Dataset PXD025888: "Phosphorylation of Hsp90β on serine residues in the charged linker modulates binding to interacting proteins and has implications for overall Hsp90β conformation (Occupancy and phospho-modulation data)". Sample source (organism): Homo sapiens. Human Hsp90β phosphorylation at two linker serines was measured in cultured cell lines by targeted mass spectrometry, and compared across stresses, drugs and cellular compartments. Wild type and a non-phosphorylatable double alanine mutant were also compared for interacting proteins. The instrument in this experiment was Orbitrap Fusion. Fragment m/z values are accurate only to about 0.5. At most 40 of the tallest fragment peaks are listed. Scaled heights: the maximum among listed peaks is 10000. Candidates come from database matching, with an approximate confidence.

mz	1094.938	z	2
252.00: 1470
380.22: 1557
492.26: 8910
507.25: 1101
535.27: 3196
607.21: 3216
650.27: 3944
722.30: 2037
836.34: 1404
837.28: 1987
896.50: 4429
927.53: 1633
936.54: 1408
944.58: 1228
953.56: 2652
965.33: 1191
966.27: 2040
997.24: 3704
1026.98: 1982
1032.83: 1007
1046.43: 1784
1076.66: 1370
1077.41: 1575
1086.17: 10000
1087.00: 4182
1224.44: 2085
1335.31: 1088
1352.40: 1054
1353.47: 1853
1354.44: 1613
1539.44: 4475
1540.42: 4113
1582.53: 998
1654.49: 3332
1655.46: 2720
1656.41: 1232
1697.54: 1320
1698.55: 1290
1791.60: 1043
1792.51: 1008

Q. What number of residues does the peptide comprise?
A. Its length is 18 residues.

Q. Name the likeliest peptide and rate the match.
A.
1) K[Label:13C(6)15N(2)]FNHDGEEEEEDDDYGSR[Label:13C(6)15N(4)], probability 99%

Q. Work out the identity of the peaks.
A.
m/z 492.26: y4
m/z 607.21: y5
m/z 722.30: y6
m/z 837.28: y7
m/z 966.27: y8
m/z 1224.44: y10
m/z 1353.47: y11
m/z 1539.44: y13
m/z 1654.49: y14
m/z 1791.60: y15
m/z 896.50: y15(2+)
m/z 953.56: y16(2+)
m/z 1026.98: y17(2+)
m/z 535.27: b4
m/z 650.27: b5
m/z 836.34: b7
m/z 965.33: b8
m/z 1352.40: b11
m/z 1582.53: b13
m/z 1697.54: b14
m/z 380.22: b3-H2O
m/z 507.25: a4
m/z 1077.41: b9-NH3 or y9-H2O
m/z 1086.17: precursor-H2O(2+)
m/z 1354.44: y11 iso1
m/z 1540.42: y13 iso1
m/z 1655.46: y14 iso1
m/z 1698.55: b14 iso1
m/z 1792.51: y15 iso1

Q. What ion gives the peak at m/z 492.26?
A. The peak at m/z 492.26 belongs to y4, i.e. the last 4 residues (YGSR), charge 1+.

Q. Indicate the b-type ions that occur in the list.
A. b4, b5, b7, b8, b11, b13 and b14.